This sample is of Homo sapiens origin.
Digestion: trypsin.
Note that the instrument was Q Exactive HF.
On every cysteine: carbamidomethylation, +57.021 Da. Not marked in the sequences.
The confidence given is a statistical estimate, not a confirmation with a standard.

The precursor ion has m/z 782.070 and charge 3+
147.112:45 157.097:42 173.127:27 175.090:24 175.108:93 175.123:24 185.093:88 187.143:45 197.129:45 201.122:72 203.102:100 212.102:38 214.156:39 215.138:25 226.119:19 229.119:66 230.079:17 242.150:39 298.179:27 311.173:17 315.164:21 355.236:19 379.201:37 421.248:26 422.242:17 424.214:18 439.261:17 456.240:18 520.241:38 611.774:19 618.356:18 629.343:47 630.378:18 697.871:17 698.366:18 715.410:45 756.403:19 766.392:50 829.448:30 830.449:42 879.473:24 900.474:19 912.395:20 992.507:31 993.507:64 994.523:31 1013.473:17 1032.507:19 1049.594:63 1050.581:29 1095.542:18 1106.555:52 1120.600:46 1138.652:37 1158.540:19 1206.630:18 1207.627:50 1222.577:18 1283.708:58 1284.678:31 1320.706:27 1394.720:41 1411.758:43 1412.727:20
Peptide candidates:
* TTLDNSTTVQYAGLLHHLTMK - 99%
Theoretical neutral mass: 2343.1893 Da; Protein: Dynein light chain roadblock-type 2 (DYNLRB2, Q8TF09); Location: 32-52; Observed mass: 2343.188 Da
Identified fragments:
m/z 147.112: y1 +K
m/z 379.201: y3 +TM
m/z 629.343: y5 +HL
m/z 766.392: y6 +H
m/z 879.473: y7 +L
m/z 1049.594: y9 +GL
m/z 1283.708: y11 +YA
m/z 1411.758: y12 +Q
m/z 900.474: y16^2+
m/z 203.102: b2 +TT
m/z 1394.720: y12-17
m/z 697.871: y12-17^2+
m/z 185.093: b2-18
m/z 298.179: b3-18
m/z 175.108: a2
Apparently also in the isolation window: QLLTLYNPTGTALR [z=2] - b2 242.150, b3 355.236, y6 618.356, y7 715.410, y8 829.448